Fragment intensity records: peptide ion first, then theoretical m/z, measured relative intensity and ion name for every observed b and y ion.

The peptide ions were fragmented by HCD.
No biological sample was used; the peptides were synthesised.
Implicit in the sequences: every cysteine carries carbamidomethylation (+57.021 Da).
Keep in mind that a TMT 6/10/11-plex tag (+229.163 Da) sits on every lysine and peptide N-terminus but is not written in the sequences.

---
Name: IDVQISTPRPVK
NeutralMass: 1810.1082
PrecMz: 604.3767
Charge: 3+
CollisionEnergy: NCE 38
ms2:
  286.702: 0.14  # y3(2+)
  343.254: 0.30  # b1
  364.753: 0.01  # y4(2+)
  376.276: 0.37  # y1
  413.279: 0.26  # y5(2+)
  458.281: 0.79  # b2
  463.803: 0.06  # y6(2+)
  475.344: 0.08  # y2
  507.319: 0.07  # y7(2+)
  557.350: 0.35  # b3
  563.861: 0.09  # y8(2+)
  572.397: 1.00  # y3
  620.367: 0.28  # b9(2+)
  627.890: 0.17  # y9(2+)
  677.424: 0.60  # y10(2+)
  685.408: 0.54  # b4
  718.427: 0.05  # b11(2+)
  734.938: 0.43  # y11(2+)
  798.492: 0.17  # b5
  825.551: 0.06  # y5
  885.524: 0.11  # b6
  926.598: 0.03  # y6
  986.572: 0.07  # b7
  1013.630: 0.08  # y7
  1126.715: 0.05  # y8
  1254.773: 0.03  # y9

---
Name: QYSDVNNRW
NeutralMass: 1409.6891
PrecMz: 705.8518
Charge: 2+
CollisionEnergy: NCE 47
ms2:
  205.097: 0.03  # y1
  358.229: 0.52  # b1
  361.198: 0.04  # y2
  475.241: 0.07  # y3
  521.292: 0.19  # b2
  589.284: 0.03  # y4
  608.324: 0.10  # b3
  688.353: 0.23  # y5
  723.351: 1.00  # b4
  822.419: 0.08  # b5
  890.411: 0.03  # y7
  936.462: 0.08  # b6
  1050.505: 0.07  # b7

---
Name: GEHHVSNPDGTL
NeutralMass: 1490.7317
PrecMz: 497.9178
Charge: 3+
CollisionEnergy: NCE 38
ms2:
  132.102: 0.45  # y1
  233.150: 0.14  # y2
  345.680: 0.98  # b4(2+)
  395.214: 0.35  # b5(2+)
  416.234: 0.22  # b2
  438.730: 0.23  # b6(2+)
  495.751: 0.83  # b7(2+)
  544.278: 0.11  # b8(2+)
  553.293: 1.00  # b3
  601.791: 0.21  # b9(2+)
  630.302: 0.09  # b10(2+)
  690.352: 0.32  # b4
  789.421: 0.10  # b5
  876.453: 0.04  # b6
  990.495: 0.13  # b7

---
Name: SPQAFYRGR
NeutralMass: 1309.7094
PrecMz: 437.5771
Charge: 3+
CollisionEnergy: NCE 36
ms2:
  175.119: 0.57  # y1
  194.624: 0.02  # y3(2+)
  232.140: 0.25  # y2
  276.156: 0.07  # y4(2+)
  317.202: 0.76  # b1
  349.690: 0.08  # y5(2+)
  385.209: 0.06  # y6(2+)
  388.242: 0.03  # y3
  414.255: 0.05  # b2
  449.238: 0.07  # y7(2+)
  497.764: 1.00  # y8(2+)
  540.295: 0.04  # b7(2+)
  542.314: 0.55  # b3
  551.305: 0.08  # y4
  568.806: 0.11  # b8(2+)
  613.351: 0.43  # b4
  698.373: 0.08  # y5
  760.419: 0.09  # b5
  769.410: 0.12  # y6
  897.469: 0.05  # y7
  994.522: 0.03  # y8

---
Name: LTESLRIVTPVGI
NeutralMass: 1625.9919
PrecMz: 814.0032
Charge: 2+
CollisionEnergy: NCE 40
ms2:
  132.102: 0.08  # y1
  189.123: 0.15  # y2
  288.192: 0.12  # y3
  343.254: 0.90  # b1
  385.245: 0.56  # y4
  444.302: 0.25  # b2
  465.285: 1.00  # b6(2+)
  486.292: 0.15  # y5
  521.827: 0.22  # b7(2+)
  571.361: 0.30  # b8(2+)
  573.345: 0.46  # b3
  621.885: 0.38  # b9(2+)
  660.377: 0.53  # b4
  670.411: 0.24  # b10(2+)
  719.945: 0.24  # b11(2+)
  748.456: 0.23  # b12(2+)
  773.461: 0.25  # b5
  854.546: 0.07  # y8
  929.562: 0.09  # b6
  967.630: 0.07  # y9
  1042.646: 0.04  # b7
  1054.662: 0.23  # y10
  1141.714: 0.06  # b8
  1183.704: 0.07  # y11
  1242.762: 0.07  # b9
  1284.752: 0.30  # y12